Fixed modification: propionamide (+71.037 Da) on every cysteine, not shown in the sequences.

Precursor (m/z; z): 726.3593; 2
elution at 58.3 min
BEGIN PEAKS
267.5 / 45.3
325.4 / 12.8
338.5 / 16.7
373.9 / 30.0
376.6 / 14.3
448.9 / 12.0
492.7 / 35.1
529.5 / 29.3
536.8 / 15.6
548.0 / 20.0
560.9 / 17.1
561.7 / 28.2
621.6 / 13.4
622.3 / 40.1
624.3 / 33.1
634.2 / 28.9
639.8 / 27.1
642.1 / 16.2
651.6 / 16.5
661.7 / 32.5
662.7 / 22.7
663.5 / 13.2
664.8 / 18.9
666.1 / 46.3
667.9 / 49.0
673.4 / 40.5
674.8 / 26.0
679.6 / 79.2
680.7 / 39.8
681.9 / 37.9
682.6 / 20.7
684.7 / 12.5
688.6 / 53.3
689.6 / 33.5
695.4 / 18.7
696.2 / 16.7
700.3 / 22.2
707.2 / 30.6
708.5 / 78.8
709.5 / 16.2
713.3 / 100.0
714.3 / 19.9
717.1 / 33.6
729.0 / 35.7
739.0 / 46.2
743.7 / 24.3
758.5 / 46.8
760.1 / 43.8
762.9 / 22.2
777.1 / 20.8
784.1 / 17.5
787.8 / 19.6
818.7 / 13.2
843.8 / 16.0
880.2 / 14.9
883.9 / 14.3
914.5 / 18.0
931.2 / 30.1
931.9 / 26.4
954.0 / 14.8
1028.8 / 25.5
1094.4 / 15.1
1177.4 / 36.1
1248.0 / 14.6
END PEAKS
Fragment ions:
y4+	373.9
y8+	713.3
y9+	784.1
y10+	931.2
y11+	1094.4
b5+	667.9
b6+	739.0
b11+	1177.4
precursor-H2O++	717.1
y8+ M+1	714.3
Peptide: VEEYFAPQGGVAGK
Match confidence: good, 90%
Calculated mass: 1450.7092 Da; Precursor error: -3.6 ppm; Matched intensity: 21%; Bond coverage: 6 of 13; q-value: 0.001; From protein: UDP-glucose 6-dehydrogenase (Defa_12430, A0ABQ0E7N0); Protein positions: 306-319; Protein's organism: Desulfovibrio falkowii; Observed mass: 1450.704 Da; Order taken from the database: V1-E3, P7-G10, A12-K14

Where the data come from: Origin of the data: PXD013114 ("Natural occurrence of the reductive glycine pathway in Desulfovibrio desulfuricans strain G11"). Sample from Desulfovibrio falkowii. Sample details: strain: G11 (DSM 7057); material: cells; medium: heterotrophic (acetate/H2/CO2/sulphate); time: late exponential phase. Protein cleavage by trypsin. Measured on LTQ Orbitrap (CID). Fragment masses are of low resolution, good to about 0.5 m/z.